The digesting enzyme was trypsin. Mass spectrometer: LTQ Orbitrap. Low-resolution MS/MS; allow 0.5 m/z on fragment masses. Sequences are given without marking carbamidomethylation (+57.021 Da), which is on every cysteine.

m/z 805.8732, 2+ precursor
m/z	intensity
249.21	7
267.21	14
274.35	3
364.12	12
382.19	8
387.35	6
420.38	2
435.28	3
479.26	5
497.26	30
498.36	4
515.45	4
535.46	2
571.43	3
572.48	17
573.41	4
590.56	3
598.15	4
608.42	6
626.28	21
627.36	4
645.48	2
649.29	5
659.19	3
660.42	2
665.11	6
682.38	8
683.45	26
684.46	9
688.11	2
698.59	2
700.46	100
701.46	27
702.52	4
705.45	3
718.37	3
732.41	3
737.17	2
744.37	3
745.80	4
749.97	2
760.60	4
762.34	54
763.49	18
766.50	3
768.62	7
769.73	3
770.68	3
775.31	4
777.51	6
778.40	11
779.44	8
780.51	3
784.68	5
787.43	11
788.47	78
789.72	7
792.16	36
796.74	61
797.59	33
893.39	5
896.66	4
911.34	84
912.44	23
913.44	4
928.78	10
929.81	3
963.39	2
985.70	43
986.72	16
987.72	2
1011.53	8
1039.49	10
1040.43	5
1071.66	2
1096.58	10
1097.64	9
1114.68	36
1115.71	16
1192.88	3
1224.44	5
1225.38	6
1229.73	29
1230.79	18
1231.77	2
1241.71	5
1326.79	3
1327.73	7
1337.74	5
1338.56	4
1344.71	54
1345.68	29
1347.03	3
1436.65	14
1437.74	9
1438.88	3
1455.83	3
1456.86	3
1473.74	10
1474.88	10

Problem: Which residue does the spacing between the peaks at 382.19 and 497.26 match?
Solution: Gap: 115.07 | Match: aspartate (D) | Residue mass: 115.03

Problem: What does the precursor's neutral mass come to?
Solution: Applying (m/z − 1.00728) × 2 yields 1609.732 Da.

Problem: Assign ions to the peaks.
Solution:
| m/z | ion |
|---|---|
| 700.46 | y6 |
| 911.34 | b8 |
| 796.74 | prec-18^2 |
| 1344.71 | y12 |
| 985.70 | y9 |
| 1114.68 | y10 |
| 497.26 | b4 |
| 1229.73 | y11 |
| 1345.68 | y12 13C |
| 701.46 | y6 13C |
| 683.45 | y6-17 or b6 |
| 912.44 | b8 13C |
| 626.28 | b5 |
| 1230.79 | y11 13C |
| 572.48 | y5 |
| 1115.71 | y10 13C |
| 986.72 | y9 13C |
| 267.21 | b2 |
| 1436.65 | b13 |
| 364.12 | b3-18 |
| 778.40 | b7-18 |
| 1039.49 | b9 |
| 1473.74 | y13 |
| 1096.58 | b10 |
| 1474.88 | y13 13C |
| 928.78 | y8 |
| 1437.74 | b13 13C |
| 382.19 | b3 |
| 1011.53 | a9 |
| 1327.73 | y12-17 |
| 249.21 | b2-18 |
| 387.35 | y3 |
| 608.42 | b5-18 |
| 893.39 | b8-18 |
| 1337.74 | b12 |
| 1040.43 | b9 13C |
| 479.26 | b4-18 |
| 627.36 | b5 13C |
| 1338.56 | b12 13C |
| 573.41 | y5 13C |
| 515.45 | y4 |
| 1455.83 | y13-18 |
| 274.35 | y2 |
| 929.81 | y8 13C |
| 1326.79 | y12-18 |
| 1456.86 | y13-18 13C |

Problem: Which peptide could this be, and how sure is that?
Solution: HEDDEGIDQGQIVR
P(correct): 99%

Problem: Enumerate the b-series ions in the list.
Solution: b2, b3, b4, b5, b8, b9, b10, b12 and b13.